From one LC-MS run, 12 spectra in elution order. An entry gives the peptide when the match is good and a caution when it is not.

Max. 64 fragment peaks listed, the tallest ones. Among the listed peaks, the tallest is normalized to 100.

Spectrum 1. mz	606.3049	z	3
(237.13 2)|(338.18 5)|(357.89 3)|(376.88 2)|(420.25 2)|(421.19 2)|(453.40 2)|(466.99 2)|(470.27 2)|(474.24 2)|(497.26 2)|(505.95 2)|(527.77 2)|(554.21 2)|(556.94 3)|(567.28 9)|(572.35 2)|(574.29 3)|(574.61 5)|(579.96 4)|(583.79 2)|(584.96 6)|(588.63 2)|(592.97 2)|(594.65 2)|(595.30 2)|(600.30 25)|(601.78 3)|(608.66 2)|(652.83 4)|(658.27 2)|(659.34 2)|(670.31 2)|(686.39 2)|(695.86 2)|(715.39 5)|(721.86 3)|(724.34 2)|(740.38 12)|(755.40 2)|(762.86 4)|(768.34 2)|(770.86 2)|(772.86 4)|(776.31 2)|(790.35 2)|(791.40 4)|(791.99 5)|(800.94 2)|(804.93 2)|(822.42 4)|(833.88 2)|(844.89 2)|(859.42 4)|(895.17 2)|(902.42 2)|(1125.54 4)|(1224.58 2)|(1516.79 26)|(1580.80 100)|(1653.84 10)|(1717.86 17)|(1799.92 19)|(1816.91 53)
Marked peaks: y9(2+) (583.79) | y12(2+) +VVD (740.38) | y13 +T (1580.80) | y14 +H (1717.86) | y14(2+) (859.42) | b2 +VH (237.13) | b3 +T (338.18) | y6-17 (768.34) | y13-64 (1516.79) | precursor-18(3+) (600.30) | precursor (1816.91)
Best hit: VHTVVDRPQQPM(ox)THR
ID confidence: 65%

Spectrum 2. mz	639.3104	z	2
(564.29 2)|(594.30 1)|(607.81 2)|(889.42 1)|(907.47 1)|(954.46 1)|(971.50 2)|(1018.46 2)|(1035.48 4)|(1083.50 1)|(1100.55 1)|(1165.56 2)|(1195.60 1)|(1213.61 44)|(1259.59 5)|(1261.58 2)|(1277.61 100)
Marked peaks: y8 (1035.48) | y7-17 (889.42) | y8-17 (1018.46) | precursor (1277.61)
Best hit: LEEELEGM(ox)RR
ID confidence: 60%

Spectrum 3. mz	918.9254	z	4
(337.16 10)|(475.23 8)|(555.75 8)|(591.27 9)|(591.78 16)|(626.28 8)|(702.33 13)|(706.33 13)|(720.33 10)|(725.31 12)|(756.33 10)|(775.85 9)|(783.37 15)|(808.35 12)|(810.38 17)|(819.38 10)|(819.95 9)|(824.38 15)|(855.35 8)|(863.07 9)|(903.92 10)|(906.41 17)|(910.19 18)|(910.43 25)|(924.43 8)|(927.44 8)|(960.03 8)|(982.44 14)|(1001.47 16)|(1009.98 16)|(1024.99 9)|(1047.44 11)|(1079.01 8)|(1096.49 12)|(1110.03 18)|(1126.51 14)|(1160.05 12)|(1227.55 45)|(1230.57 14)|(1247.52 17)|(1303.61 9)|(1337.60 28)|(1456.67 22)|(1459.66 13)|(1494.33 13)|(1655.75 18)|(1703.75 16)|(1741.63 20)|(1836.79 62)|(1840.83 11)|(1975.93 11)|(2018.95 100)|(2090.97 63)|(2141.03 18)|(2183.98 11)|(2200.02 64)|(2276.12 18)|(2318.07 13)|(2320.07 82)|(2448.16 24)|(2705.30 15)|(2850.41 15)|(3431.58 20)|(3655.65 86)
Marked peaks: y22 (2318.07) | b3 +AHQ (337.16) | b7 (725.31) | b8 +V (824.38) | b10 +TG (982.44) | b12 +SG (1126.51) | b13 +T (1227.55) | b15 +QT (1456.67) | b17 +QA (1655.75) | y21-17 (2200.02) | b14-18 (1337.60) | b17-18(2+) (819.38)
Best hit: AHQTGETVTGSGTQTQAGATQTVEQDSSHQTGRTSK
ID confidence: 60%

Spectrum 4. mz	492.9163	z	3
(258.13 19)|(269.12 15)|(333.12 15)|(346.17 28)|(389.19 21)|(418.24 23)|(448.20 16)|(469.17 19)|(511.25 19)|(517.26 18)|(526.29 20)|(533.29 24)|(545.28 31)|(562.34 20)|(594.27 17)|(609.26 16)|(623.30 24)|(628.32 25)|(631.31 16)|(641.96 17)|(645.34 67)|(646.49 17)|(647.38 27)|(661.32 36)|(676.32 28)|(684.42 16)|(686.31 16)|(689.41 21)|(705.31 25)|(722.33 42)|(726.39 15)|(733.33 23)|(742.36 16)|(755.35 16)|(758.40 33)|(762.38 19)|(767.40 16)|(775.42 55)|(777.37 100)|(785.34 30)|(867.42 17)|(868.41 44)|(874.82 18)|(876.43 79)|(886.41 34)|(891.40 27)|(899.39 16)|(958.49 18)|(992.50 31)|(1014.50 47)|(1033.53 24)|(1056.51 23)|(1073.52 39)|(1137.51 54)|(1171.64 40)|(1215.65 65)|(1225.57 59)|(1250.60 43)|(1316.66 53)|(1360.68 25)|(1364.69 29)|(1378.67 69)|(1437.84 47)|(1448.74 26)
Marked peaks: y4 (533.29) | y6 +EL (775.42) | y10 (1215.65) | b3 +NM(ox)A (333.12) | y6-17 (758.40) | y8-17 (1014.50) | b3-64 (269.12)
Best hit: NM(ox)AIQQELEKEK
ID confidence: 90%
Probable second peptide in the scan: GVAINM(ox)VTEEDKR (3+), giving y3 (418.24) | y6 (777.37) | y9 (1137.51) | y10 (1250.60)

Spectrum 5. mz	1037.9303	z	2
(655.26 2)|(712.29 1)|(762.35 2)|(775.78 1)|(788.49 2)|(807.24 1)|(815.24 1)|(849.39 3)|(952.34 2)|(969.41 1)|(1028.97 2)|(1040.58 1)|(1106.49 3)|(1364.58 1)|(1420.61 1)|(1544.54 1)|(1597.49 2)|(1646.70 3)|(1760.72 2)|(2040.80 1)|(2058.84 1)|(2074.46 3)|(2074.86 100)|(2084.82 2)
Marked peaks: y7 (762.35) | y8 +S (849.39) | y11 +EGA (1106.49) | y14 +GQE (1420.61) | y16 +PE (1646.70) | y17 +N (1760.72) | b7 (655.26) | b8 +G (712.29) | b10 +QE (969.41) | precursor (2074.86)
Best hit: EAGGNPEGQEEGASGGESAWR
ID confidence: 90%

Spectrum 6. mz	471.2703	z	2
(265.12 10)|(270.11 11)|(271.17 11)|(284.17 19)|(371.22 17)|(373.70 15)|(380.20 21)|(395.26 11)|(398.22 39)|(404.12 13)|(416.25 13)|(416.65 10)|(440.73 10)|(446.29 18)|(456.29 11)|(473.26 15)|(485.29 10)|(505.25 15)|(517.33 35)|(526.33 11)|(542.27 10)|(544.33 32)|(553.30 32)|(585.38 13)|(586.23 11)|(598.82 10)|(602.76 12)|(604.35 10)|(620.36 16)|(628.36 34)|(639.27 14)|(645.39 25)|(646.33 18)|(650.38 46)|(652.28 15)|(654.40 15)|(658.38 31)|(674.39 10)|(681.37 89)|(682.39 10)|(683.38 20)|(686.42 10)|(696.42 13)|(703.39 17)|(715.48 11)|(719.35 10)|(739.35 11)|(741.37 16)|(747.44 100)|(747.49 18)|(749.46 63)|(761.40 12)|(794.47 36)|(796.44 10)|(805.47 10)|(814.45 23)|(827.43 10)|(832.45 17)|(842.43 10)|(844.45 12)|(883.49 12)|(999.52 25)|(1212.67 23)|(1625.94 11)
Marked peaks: y2 +HK (284.17) | y4 +FL (544.33) | y6 +IH (794.47) | b3 +FIH (398.22) | b5 +FL (658.38) | b3-18 (380.20)
Best hit: FIHFLHK
ID confidence: 65%

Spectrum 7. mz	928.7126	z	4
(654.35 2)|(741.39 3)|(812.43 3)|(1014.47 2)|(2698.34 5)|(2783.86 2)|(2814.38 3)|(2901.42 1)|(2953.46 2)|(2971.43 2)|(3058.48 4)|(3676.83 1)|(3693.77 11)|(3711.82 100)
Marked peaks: y6 (654.35) | y7 +S (741.39) | y8 +A (812.43) | y10 +DS (1014.47) | b26 (2698.34) | b29 +DSA (2971.43) | b30 +S (3058.48) | b29-18 (2953.46) | precursor (3711.82)
Best hit: GRPQAKPIPEAEEAQRPEPVGTSSNADSASPDLGPR
ID confidence: 60%

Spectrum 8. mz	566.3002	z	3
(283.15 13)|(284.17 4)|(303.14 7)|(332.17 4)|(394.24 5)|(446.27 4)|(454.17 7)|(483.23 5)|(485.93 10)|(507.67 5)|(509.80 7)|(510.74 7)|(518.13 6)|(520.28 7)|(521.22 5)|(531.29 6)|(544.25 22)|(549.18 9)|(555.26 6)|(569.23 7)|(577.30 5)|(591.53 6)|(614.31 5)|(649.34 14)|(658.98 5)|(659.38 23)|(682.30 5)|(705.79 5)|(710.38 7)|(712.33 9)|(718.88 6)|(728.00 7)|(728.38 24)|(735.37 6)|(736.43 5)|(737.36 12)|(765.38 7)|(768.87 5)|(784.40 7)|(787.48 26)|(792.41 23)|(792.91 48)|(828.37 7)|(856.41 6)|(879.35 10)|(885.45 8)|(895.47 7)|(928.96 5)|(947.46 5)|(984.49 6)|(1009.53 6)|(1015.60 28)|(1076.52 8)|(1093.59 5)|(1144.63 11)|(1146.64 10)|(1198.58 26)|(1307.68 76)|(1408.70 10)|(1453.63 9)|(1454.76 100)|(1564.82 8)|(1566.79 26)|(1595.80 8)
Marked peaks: y4 (531.29) | y5 +K (659.38) | y6 +K (787.48) | y6(2+) (394.24) | y8 +LD (1015.60) | y9 +E (1144.63) | y10 +Y (1307.68) | y11 +F (1454.76) | y12(2+) +E (792.41) | b5 (682.30) | y11-18(2+) (718.88) | y12-17 (1566.79) | YELD internal (521.22)
Best hit: IEFYELDKKENIR
ID confidence: 99%

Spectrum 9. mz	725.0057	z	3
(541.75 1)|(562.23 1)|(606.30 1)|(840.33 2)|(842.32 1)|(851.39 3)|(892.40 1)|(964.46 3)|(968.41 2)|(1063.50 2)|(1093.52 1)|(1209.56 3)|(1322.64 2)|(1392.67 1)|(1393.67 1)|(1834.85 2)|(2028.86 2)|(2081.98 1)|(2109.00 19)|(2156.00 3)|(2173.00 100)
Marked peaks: y7 (851.39) | y8 +I (964.46) | b4 (562.23) | b6 +YD (840.33) | b7 +K (968.41) | b9 +IQ (1209.56) | b10 +I (1322.64) | b11 +A (1393.67) | b8-18 (1063.50) | precursor (2173.00)
Best hit: M(ox)REEYDKIQIADLM(ox)EEK
ID confidence: 90%

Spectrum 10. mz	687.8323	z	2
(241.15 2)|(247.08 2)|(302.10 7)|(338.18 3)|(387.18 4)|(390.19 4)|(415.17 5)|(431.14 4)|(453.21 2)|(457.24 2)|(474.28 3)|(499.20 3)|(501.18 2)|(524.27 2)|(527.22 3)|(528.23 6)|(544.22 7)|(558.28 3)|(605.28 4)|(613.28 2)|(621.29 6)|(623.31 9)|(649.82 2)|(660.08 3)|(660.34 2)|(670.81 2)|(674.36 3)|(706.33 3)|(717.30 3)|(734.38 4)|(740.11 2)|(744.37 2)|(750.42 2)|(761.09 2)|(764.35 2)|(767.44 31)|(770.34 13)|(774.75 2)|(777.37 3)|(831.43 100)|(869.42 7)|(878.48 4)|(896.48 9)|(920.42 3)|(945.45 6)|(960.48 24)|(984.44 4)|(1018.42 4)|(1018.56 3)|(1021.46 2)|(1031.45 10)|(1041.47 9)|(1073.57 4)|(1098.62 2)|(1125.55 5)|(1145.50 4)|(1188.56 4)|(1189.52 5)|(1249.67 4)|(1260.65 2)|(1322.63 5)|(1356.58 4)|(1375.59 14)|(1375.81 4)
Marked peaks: y5 (621.29) | y6 +I (734.38) | y7 +P (831.43) | y8 +E (960.48) | y9 +L (1073.57) | b3 +ADD (302.10) | b5 +LE (544.22) | y4-17 (457.24) | y7-64 (767.44) | y8-64 (896.48)
Best hit: ADDLEPIM(ox)ELGR
ID confidence: 90%

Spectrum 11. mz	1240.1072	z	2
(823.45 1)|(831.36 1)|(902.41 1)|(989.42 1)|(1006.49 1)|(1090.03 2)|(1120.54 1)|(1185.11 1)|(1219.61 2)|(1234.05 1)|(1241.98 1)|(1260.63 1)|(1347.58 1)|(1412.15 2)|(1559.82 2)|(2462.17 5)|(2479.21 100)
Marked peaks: y12 (1260.63) | y15 +SLV (1559.82) | b12 (1120.54) | b13 +V (1219.61) | b10-18 (902.41)
Best hit: VSNGAGTM(ox)SVSLVADENPFAQGALK
ID confidence: 60%

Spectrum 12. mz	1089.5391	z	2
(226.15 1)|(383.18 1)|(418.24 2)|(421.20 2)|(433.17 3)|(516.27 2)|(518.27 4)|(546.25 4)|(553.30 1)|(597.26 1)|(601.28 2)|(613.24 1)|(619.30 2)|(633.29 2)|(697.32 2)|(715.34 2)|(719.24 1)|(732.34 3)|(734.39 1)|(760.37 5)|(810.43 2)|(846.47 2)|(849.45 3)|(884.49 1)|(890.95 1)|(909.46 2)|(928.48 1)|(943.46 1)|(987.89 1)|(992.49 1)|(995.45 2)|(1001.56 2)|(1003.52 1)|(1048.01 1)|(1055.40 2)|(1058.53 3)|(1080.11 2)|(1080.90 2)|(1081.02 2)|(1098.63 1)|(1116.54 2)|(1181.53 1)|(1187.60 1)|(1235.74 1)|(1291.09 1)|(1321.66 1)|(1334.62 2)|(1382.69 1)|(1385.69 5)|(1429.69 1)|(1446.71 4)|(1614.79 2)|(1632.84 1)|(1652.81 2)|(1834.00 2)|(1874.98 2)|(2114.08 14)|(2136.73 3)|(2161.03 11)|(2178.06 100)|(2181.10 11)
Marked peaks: y4 (418.24) | y7 +NEV (760.37) | y10 +NIA (1058.53) | y14 (1446.71) | y16 +SV (1632.84) | b4 (433.17) | b5 +I (546.25) | b6 +S (633.29) | b7 +V (732.34) | b9 +LM(ox) (992.49) | y14-17 (1429.69) | y14-17(2+) (715.34) | y16-18 (1614.79) | precursor-17(2+) (1081.02) | precursor (2178.06)
Best hit: M(ox)GIDISVLM(ox)GANIANEVAAEK
ID confidence: 90%

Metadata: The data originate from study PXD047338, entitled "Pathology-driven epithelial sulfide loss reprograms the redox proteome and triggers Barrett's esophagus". The sample analysed here came from Homo sapiens. Experimental condition: material: esophageal biopsy. Peptides were produced with trypsin as the protease. Mass spectrometer used: timsTOF Pro 2.